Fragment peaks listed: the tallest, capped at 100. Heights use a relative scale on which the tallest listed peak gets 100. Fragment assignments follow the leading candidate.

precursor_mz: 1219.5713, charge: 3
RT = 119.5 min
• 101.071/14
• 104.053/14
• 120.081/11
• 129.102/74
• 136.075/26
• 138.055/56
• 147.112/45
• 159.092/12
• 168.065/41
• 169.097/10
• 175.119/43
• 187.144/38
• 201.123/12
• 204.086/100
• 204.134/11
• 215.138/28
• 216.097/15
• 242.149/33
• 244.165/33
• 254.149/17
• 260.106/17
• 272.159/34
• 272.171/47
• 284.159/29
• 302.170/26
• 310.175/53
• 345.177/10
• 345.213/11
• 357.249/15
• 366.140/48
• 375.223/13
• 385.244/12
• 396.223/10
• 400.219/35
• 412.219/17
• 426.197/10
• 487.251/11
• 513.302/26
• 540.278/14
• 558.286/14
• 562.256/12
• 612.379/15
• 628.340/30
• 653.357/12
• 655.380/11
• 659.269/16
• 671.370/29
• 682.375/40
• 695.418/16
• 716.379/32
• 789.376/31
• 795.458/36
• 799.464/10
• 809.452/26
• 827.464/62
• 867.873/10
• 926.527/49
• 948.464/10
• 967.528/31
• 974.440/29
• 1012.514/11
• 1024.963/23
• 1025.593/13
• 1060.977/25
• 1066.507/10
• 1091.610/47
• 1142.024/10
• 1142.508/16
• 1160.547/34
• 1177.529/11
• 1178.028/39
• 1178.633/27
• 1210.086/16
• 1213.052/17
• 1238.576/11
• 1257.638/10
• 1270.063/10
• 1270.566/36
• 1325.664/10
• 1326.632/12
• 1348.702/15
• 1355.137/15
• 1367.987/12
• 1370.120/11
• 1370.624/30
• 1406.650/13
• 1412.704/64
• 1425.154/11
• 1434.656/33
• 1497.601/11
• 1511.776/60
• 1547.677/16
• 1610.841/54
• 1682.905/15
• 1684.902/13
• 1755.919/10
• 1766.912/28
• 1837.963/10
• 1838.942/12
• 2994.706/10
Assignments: 101.071 (immonium Q) | 104.053 (immonium M) | 129.102 (y1-H2O) | 136.075 (immonium Y) | 147.112 (y1) | 187.144 (a2) | 215.138 (b2) | 244.165 (y2) | 284.159 (b3-H2O) | 302.170 (b3) | 345.213 (y3) | 562.256 (b5) | 659.269 (b6-NH3) | 789.376 (b7) | 974.440 (y18(2+)) | 1024.963 (y19(2+)) | 1142.024 (y21(2+)) | 1177.529 (y22(2+)) | 1178.028 (y22(2+) iso1) | 1213.052 (y23(2+)) | 1270.063 (y24(2+)) | 1270.566 (y24(2+) iso1) | 1370.120 (y26(2+)) | 1370.624 (y26(2+) iso1) | 1425.154 (y27-H2O(2+))
Peptide matches: {"TLSMENIQSLNAAYATSGPMYLSDHENVGSETPK picked at isotope +1": "weak", "TLSMENIQSLN[Deamidated]AAYATSGPMYLSDHENVGSETPK": "very weak"}
Source protein: ELKS/Rab6-interacting/CAST family member 1 (ERC1, Q8IUD2)

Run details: Sample source (organism): Homo sapiens. Sample conditions: method: strong cation exchange fractionation; extract: strong cation exchange peptide fraction; fraction: SCX fraction 4. The digestion used trypsin. The method of fragmentation was HCD.